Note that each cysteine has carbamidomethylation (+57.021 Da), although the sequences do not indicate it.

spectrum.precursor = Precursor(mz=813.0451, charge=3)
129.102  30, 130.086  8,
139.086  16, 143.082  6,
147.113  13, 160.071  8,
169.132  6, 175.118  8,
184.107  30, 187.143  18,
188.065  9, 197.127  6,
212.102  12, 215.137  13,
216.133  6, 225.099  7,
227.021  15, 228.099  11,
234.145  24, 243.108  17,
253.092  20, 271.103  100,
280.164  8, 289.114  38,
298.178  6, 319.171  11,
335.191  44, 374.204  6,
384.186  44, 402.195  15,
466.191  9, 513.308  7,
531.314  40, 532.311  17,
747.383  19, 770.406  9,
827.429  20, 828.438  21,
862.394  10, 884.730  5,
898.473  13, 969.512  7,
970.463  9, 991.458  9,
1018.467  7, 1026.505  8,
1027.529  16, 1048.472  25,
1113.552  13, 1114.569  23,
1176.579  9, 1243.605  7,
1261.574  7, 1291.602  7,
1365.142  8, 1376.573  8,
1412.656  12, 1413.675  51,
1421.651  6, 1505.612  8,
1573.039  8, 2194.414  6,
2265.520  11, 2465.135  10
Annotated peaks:
- 147.113: y1 +K
- 234.145: y2 +S
- 335.191: y3 +T
- 531.314: y5 +PV
- 747.383: y7 +SE
- 374.204: y7++
- 991.458: y9 +ED
- 1048.472: y10 +G
- 1176.579: y11 +K
- 1291.602: y12 +D
- 1018.467: y18++
- 188.065: b2 +(carb)-GS
- 289.114: b3 +T
- 402.195: b4 +I
- 129.102: y1-H2O
- 130.086: y1-NH3
- 216.133: y2-H2O
- 513.308: y5-H2O
- 271.103: b3-H2O
- 384.186: b4-H2O
- 160.071: a2
- 169.132: internal-PV-CO
- 187.143: internal-TI-CO
- 197.127: internal-PV
- 215.137: internal-TI
Leading candidate: (carb)-GSTIETEQKEDKGEDSEPVTSK (confidence 0.90)
Mods: carbamylation on the N-terminus | Calculated monoisotopic mass: 2436.1140 Da | Matched intensity: 51% | Bonds covered: 12 of 21 | Protein match: Protein enabled homolog (ENAH, Q8N8S7) | Taxon: Homo sapiens

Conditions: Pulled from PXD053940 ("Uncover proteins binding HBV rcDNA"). Sample from Homo sapiens. Sample details: strain: HepG2-NTCP-K7; material: cell extract; time: 5 min; extract: streptavidin bead pull-down, urea elution. Protease used: trypsin. Peptides were fragmented with HCD and the spectra were recorded on Orbitrap Exploris 480.